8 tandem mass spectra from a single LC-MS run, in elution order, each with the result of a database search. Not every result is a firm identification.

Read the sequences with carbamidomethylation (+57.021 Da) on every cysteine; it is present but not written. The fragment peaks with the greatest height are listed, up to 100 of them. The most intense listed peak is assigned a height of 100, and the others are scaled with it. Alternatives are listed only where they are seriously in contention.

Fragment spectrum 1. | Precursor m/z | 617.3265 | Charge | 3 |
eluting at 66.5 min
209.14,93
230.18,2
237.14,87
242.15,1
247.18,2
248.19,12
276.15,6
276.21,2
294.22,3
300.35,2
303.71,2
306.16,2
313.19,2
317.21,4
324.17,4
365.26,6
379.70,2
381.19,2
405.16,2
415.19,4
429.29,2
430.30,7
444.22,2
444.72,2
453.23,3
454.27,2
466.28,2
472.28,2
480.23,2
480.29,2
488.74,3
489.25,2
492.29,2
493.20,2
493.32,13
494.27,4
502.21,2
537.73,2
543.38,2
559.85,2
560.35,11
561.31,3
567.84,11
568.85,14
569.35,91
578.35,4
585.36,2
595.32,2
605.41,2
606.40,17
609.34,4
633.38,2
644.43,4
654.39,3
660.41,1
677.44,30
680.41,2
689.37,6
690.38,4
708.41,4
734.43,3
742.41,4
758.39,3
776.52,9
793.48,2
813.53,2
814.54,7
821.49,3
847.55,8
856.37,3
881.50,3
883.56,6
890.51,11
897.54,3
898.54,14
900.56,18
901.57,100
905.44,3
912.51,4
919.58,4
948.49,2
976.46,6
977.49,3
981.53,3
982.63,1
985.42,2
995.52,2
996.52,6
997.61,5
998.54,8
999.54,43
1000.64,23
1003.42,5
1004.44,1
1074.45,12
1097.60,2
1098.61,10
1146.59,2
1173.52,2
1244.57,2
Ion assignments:
y2 +IR[+6.0201] 294.22
y3 +A 365.26
y4 +Q 493.32
y5 +I 606.40
y5^2 303.71
y6 +A 677.44
y7 +V 776.52
y8 +A 847.55
b2 +LR[+6.0201] 276.21
b4 +TD 492.29
b8 1003.42
b8^2 502.21
b9 +A 1074.45
b9^2 537.73
b10 +V 1173.52
b11 +A 1244.57
y6-NH3 660.41
b5-H3PO4 561.31
b6-H3PO4 689.37
b7-H2O 856.37
b8-H3PO4 905.44
b8-H2O 985.42
b8-H3PO4^2 453.23
b9-H3PO4^2 488.74
b11-H3PO4 1146.59
First choice: LR[+6.0201]TDS[+79.9663]QSEAVAIQAIR[+6.0201] - 90%
Chemical formula: C61[13C]12H129N24O29P; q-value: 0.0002; Taxon: Homo sapiens; Precursor neutral mass: 1848.958 Da

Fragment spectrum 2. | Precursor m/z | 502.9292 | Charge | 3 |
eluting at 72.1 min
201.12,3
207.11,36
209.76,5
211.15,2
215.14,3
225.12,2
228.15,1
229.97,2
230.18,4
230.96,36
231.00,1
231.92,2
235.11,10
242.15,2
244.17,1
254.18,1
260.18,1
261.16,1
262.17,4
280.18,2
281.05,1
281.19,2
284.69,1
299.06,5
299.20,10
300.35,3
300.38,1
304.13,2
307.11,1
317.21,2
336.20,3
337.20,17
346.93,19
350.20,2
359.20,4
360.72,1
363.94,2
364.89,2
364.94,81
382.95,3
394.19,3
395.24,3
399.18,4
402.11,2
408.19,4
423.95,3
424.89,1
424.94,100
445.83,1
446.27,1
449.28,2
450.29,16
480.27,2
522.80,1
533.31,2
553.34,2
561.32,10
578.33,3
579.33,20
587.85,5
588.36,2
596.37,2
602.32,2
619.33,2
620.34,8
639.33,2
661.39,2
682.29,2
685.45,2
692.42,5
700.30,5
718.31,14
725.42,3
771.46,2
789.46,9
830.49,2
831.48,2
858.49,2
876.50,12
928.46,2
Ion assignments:
y2 +EK[+4.0251] 280.18
y3 +G 337.20
y4 +L 450.29
y5 +E 579.33
y6 +L 692.42
y7 +P 789.46
y7^2 395.24
y8 +S 876.50
y10^2 +PK[+4.0251] 553.34
y11^3 +S[+79.9663] 424.89
b2 +SF 235.11
b3 +S[+79.9663] 402.11
b6 +PK[+4.0251]S 718.31
b7^2 +P 408.19
b8 +L 928.46
y2-H2O 262.17
y5-H2O 561.32
y7-H2O 771.46
y8-H2O 858.49
y11-H3PO4^2 587.85
y12-H3PO4^2 661.39
b3-H3PO4 304.13
b5-H3PO4 533.31
b6-H3PO4 620.34
b6-H2O 700.30
b7-H3PO4^2 359.20
b7-H2O^2 399.18
a2 207.11
int. PK[+4.0251]S-H2O 299.20
int. PK[+4.0251]S 317.21
int. PLELGE 639.33
First choice: SFS[+79.9663]PK[+4.0251]SPLELGEK[+4.0251] - 99%
Chemical formula: C64H96[2H]8N15O24P; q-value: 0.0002; Taxon: Homo sapiens; Precursor neutral mass: 1505.766 Da

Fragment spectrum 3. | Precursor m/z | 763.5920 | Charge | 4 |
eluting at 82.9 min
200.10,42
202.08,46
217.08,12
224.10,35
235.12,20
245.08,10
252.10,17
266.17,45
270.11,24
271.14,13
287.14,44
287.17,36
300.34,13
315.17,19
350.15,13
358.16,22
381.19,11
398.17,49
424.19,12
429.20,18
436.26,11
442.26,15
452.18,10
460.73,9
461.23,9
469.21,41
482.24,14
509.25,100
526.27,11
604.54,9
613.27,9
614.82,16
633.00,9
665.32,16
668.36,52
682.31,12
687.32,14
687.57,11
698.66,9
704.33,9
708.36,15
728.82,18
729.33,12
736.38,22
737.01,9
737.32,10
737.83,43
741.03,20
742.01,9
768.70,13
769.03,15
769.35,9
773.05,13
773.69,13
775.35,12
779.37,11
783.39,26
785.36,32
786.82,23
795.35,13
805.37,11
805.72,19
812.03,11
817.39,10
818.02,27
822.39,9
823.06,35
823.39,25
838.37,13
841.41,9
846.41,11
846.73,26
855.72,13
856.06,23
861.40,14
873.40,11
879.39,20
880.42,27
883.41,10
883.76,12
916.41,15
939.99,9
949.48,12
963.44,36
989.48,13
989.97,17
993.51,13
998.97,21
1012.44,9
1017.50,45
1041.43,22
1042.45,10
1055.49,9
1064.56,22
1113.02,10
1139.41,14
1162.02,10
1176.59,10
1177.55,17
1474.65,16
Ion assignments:
y2 +DK[+4.0251] 266.17
y3 +D 381.19
y4 +T 482.24
y5 +M 613.27
y9 1139.41
y14^2 786.82
y18^2 1012.44
y21^2 +DLA 1162.02
y22^3 +E 818.02
y23^3 +I 855.72
y24^3 +A 879.39
b2 +ES 217.08
b7 729.33
y6-H3PO4 682.31
y9-H3PO4 1041.43
y14-H3PO4 1474.65
y14-H3PO4^2 737.83
y15-H3PO4^2 795.35
y16-H3PO4^2 861.40
y18-H3PO4^2 963.44
y20-H3PO4^2 1055.49
y21-H3PO4^2 1113.02
y22-H3PO4^2 1177.55
b3-H2O 270.11
b4-H2O 398.17
b5-H2O 469.21
b20-NH3^2 998.97
int. AAG 200.10
int. AQA 271.14
int. SAQ 287.14
int. IED 358.16
int. AIED 429.20
y23^3 iso1 856.06
First choice: ESAQAIEDLAGFK[+4.0251]DPAAGHTEES[+79.9663]MTDDK[+4.0251] - 90%; else ESAQAIEDLAGFK[+4.0251]DPAAGHT[+79.9663]EESMTDDK[+4.0251] - 5%
Chemical formula: C123H184[2H]8N33O53PS; Taxon: Homo sapiens; Precursor neutral mass: 3050.339 Da

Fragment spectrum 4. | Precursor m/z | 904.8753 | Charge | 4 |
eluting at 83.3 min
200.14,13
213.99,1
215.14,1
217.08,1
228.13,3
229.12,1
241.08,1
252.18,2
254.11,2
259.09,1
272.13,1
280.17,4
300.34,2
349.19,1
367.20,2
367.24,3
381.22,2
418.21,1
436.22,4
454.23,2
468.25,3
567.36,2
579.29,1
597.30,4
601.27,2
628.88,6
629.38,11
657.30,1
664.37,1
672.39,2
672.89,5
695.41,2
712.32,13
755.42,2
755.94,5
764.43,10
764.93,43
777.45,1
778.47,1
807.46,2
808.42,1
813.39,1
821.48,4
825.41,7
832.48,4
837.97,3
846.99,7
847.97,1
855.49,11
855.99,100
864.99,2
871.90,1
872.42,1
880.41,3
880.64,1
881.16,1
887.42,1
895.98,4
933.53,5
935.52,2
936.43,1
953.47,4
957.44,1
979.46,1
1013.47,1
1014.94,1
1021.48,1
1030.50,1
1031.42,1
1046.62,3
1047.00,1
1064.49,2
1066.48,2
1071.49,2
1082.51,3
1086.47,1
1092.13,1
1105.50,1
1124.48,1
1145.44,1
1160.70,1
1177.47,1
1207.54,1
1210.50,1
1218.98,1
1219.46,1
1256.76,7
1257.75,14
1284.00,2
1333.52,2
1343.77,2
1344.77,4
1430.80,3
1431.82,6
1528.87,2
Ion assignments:
y2 +AR[+6.0201] 252.18
y3 +E 381.22
y4 +S 468.25
y5 +E 597.30
y6 +D 712.32
y7 +L 825.41
y8 +Q 953.47
y9 +E 1082.51
b2 +NI 228.13
y5-H2O 579.29
y9-H2O 1064.49
a2 200.14
First choice: NIDDAS[+79.9663]QMDLFHR[+6.0201]DSDDDQTEEQLDESEAR[+6.0201] - 45%; else NIDDASQMDLFHR[+6.0201]DS[+79.9663]DDDQTEEQLDESEAR[+6.0201] - 30%; else NIDDASQMDLFHR[+6.0201]DSDDDQT[+79.9663]EEQLDESEAR[+6.0201] - 15%
Taxon: Homo sapiens; Precursor neutral mass: 3615.472 Da

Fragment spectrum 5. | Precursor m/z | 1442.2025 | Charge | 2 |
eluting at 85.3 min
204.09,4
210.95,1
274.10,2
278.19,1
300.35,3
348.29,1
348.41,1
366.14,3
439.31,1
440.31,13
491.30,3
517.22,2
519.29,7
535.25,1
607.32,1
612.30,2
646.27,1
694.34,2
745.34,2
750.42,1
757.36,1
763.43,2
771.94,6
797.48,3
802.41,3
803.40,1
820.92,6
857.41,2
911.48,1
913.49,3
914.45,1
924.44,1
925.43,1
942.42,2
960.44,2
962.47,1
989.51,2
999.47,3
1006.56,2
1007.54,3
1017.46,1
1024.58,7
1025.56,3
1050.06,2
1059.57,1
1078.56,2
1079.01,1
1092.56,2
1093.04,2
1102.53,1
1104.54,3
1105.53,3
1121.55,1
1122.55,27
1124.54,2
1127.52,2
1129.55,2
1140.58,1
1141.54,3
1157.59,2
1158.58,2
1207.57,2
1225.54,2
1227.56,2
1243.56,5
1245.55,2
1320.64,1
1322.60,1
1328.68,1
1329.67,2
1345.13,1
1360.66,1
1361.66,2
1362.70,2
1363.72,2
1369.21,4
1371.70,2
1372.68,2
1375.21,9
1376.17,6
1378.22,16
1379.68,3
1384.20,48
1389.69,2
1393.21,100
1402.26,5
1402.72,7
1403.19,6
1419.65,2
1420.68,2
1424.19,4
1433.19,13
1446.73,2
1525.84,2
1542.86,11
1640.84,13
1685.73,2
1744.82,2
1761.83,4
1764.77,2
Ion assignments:
y3 +PR[+6.0201]R[+6.0201] 440.31
y4 +S[+79.9663] 607.32
y5 +S 694.34
y6 +Y 857.41
y9 +PPA 1122.55
y12 +PGI 1389.69
y13 +G 1446.73
y15 +PP 1640.84
y15^2 820.92
y18^2 +GPE 962.47
b9 960.44
b10 +G 1017.46
b12 +PE 1243.56
b18 1761.83
y9-H3PO4 1024.58
y9-H2O 1104.54
y9-NH3 1105.53
y12-H2O 1371.70
y12-NH3 1372.68
y15-H3PO4 1542.86
y15-H3PO4^2 771.94
y18-H3PO4^2 913.49
y20-H3PO4^2 1050.06
y21-H3PO4^2 1078.56
y23-H3PO4^2 1157.59
y26-H3PO4^2 1328.68
b6-H2O 612.30
b9-H2O 942.42
b10-H2O 999.47
b12-H2O 1225.54
b13-H2O 1322.60
b14-H2O 1419.65
b18-NH3 1744.82
prec-H3PO4^2 1393.21
prec-H2O^2 1433.19
int. PPGPGI 519.29
First choice: ETIQGTGSWGPEPPGPGIPPAYSS[+79.9663]PR[+6.0201]R[+6.0201] - 95%
Chemical formula: C112[13C]12H188N35O42P; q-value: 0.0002; Taxon: Homo sapiens; Precursor neutral mass: 2882.390 Da

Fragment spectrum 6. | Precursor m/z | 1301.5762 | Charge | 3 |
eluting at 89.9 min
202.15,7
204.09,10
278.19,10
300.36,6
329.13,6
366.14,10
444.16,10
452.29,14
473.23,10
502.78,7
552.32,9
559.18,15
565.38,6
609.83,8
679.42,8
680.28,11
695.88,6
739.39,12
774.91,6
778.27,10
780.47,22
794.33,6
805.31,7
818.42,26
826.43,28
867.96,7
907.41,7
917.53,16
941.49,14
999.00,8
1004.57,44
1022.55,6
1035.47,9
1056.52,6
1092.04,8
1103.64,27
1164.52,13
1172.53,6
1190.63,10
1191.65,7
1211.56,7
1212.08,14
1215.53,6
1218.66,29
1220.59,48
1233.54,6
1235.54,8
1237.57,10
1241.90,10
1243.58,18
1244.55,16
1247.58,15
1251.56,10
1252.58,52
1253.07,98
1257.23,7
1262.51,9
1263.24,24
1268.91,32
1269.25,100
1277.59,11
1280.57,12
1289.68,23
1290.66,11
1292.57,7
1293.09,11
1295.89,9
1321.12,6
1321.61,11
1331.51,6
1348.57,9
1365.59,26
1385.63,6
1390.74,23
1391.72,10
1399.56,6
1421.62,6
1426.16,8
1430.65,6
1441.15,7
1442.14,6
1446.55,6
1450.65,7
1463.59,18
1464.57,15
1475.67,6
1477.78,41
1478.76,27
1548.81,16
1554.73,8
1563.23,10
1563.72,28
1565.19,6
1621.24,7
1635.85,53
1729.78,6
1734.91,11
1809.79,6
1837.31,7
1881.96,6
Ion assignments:
y4 452.29
y5 +L 565.38
y6 +N 679.42
y7 +T 780.47
y8 +H 917.53
y9 +S 1004.57
y9^2 502.78
y10 +V 1103.64
y10^2 552.32
y11 +D 1218.66
y11^2 609.83
y12 +A 1289.68
y13 +T 1390.74
y13^2 695.88
y14 +S 1477.78
y14^2 739.39
y15 +A 1548.81
y15^2 774.91
y16 +S 1635.85
y16^2 818.42
y17 +V 1734.91
y17^2 867.96
y18 +F 1881.96
y18^2 941.49
y19^2 +D 999.00
y20^2 +D 1056.52
y21^2 +A 1092.04
y23^2 +PC 1220.59
y24^2 +N 1277.59
y25^2 +S 1321.12
y26^2 +E 1385.63
y30^2 1563.23
b6 778.27
b11 1262.51
b13 +SN 1463.59
y23-H2O^2 1211.56
y23-NH3^2 1212.08
y27-NH3^2 1441.15
y30-NH3^2 1554.73
b2-H3PO4 202.15
b6-H3PO4 680.28
b8-H3PO4 794.33
b9-H3PO4 907.41
b10-H3PO4 1035.47
b11-H3PO4 1164.52
b12-H3PO4 1251.56
b12-H2O 1331.51
b13-H3PO4 1365.59
b13-NH3 1446.55
prec-H3PO4^3 1268.91
prec-NH3^3 1295.89
int. PCA 329.13
int. PCAD 444.16
int. PCADD 559.18
prec-H3PO4^3 iso1 1269.25
y25^2 iso1 1321.61
y30^2 iso1 1563.72
First choice: K[+4.0251]S[+79.9663]M[+15.9949]SEDGGLQESNPCADDFVSASTADVSHTNLGTIR[+6.0201] - 65%; else K[+4.0251]SM[+15.9949]S[+79.9663]EDGGLQESNPCADDFVSASTADVSHTNLGTIR[+6.0201] - 35%
Taxon: Homo sapiens; Precursor neutral mass: 3901.707 Da

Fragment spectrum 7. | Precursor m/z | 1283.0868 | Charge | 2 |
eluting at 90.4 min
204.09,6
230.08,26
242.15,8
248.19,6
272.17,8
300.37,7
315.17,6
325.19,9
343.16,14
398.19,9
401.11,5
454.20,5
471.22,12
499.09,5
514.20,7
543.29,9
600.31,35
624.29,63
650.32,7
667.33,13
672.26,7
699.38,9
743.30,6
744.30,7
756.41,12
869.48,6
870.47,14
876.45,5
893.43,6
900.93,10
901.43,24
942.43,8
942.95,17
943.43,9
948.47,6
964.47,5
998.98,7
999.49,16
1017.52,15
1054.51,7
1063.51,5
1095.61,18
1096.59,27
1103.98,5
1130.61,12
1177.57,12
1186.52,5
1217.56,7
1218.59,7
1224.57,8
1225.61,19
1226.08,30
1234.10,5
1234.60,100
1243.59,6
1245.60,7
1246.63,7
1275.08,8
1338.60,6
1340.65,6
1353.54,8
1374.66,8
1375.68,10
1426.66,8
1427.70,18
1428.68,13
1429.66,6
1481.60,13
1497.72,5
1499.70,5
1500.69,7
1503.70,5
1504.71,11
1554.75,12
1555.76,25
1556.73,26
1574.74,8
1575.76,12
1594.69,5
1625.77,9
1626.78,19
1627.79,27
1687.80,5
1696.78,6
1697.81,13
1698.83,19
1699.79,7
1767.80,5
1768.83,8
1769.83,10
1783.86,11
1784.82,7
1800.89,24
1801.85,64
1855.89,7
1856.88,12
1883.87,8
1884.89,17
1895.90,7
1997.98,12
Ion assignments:
y3 +CGR[+6.0201] 398.19
y5 +PE 624.29
y6 +K[+4.0251] 756.41
y8 +FN 1017.52
y9 +I 1130.61
y11 +ED 1374.66
y12 +E 1503.70
y13 +A 1574.74
y15^2 +PE 900.93
b2 +DN 230.08
b3 +I 343.16
b4 +Q 471.22
y8-H2O 999.49
y13-H2O 1556.73
y16-H3PO4 1883.87
y16-H3PO4^2 942.43
y17-H3PO4^2 998.98
b4-NH3 454.20
b6-H3PO4 667.33
b8-H3PO4 893.43
b9-H3PO4 964.47
a3 315.17
prec-H3PO4^2 1234.10
First choice: DNIQLT[+79.9663]PEAEEDIFNK[+4.0251]PECGR[+6.0201] - 99%
Chemical formula: C98[13C]6H160[2H]4N29O42PS; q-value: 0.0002; Taxon: Homo sapiens; Precursor neutral mass: 2564.159 Da

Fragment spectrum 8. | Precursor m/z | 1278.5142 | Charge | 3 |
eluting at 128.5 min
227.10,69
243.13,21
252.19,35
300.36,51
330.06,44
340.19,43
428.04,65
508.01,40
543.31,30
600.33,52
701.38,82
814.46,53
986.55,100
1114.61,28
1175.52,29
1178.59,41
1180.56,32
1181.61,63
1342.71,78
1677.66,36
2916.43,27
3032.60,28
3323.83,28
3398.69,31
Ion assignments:
y2 +TK[+4.0251] 252.19
y4 +YQ 543.31
y5 +G 600.33
y6 +T 701.38
y7 +L 814.46
y9 +TA 986.55
y10 +Q 1114.61
y12 +DL 1342.71
int. EL 243.13
First choice: GELM[+15.9949]ENDQDAMEYS[+79.9663]S[+79.9663]EEEEVDLQTALTGYQTK[+4.0251] - 60%; else GELM[+15.9949]ENDQDAMEY[+79.9663]S[+79.9663]SEEEEVDLQTALTGYQTK[+4.0251] - 10%; else GELMENDQDAM[+15.9949]EY[+79.9663]S[+79.9663]SEEEEVDLQTALTGYQTK[+4.0251] - 10%; else GELM[+15.9949]ENDQDAMEY[+79.9663]SS[+79.9663]EEEEVDLQTALTGYQTK[+4.0251] - 10%
Taxon: Homo sapiens; Precursor neutral mass: 3832.521 Da

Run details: Origin (species): Homo sapiens. Sample conditions: strain: Jurkat (CD22BBz CAR clone) co-incubated with NALM6; material: cells; time: 15 min co-incubation; extract: phosphopeptides (TiO2 and Fe-NTA enrichment); fraction: high pH fraction 11. Proteins were proteolysed with trypsin. Acquisition details: instrument Q Exactive HF-X, fragmentation HCD.